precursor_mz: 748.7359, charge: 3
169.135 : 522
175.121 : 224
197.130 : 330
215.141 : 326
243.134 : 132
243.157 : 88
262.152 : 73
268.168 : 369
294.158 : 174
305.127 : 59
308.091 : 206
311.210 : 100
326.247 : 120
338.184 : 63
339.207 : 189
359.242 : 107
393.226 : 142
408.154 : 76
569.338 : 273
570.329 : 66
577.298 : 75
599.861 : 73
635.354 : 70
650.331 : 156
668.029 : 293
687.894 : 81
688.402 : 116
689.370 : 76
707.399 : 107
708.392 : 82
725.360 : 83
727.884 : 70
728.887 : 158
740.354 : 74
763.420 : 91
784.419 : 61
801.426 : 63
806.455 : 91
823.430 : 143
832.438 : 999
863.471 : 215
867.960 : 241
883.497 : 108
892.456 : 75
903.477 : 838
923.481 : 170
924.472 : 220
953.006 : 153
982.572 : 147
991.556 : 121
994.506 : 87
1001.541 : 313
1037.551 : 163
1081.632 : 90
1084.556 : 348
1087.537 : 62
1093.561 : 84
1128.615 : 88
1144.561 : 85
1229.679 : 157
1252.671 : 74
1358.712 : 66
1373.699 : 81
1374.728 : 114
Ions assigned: 175.121 is y1 +R, 359.242 is y3 +AI, 635.354 is y5 +FE, 863.471 is y7 +DI, 991.556 is y8 +K, 1128.615 is y9 +H, 1229.679 is y10 +T, 1358.712 is y11 +E, 832.438 is y14²⁺ +PAH, 867.960 is y15²⁺ +A, 903.477 is y16²⁺ +A, 953.006 is y17²⁺ +V, 1001.541 is y18²⁺ +P, 668.029 is y18³⁺, 243.134 is b2 +LE, 823.430 is y14-H2O²⁺, 215.141 is a2, 268.168 is int(PVA), 339.207 is int(PVAA)
Proposed sequence: LEPVAAPAHETHKDIFEAIR [99%]
Modifications: none | Chemical formula: C101H158N28O30 | Explained intensity: 47% | Measured neutral mass: 2243.186 Da | Order not fixed by the main ion series: L1-E2, P7-H9, D14-I15, F16-E17, A18-I19

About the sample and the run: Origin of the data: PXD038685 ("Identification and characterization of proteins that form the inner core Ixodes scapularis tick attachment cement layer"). Species in the dataset: Ixodes scapularis and Oryctolagus cuniculus. Conditions of this sample: extract: urea protein extract, trypsin digest. Protein digestion was performed with trypsin. Recorded on Q Exactive HF.